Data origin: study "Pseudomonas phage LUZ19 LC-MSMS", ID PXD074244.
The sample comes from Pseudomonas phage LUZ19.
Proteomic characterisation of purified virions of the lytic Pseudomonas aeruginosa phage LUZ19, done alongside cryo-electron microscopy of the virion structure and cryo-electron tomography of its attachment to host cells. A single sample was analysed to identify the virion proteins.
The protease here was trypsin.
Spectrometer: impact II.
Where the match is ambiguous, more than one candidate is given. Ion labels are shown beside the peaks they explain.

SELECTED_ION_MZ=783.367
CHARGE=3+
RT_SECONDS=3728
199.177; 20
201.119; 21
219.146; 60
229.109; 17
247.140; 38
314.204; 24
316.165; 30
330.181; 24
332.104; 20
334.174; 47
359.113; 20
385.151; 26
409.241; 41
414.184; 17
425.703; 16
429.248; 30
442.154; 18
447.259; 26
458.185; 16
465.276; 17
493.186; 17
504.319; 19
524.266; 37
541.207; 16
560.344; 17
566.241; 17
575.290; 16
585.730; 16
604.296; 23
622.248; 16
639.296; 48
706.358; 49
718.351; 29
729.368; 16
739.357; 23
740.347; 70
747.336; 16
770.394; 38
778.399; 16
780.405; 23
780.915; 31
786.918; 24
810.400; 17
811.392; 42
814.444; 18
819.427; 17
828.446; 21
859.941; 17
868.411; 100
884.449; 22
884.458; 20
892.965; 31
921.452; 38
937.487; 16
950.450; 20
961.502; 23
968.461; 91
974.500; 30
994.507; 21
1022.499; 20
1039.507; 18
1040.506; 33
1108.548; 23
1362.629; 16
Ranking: unidentified
Precursor neutral mass: 2347.079 Da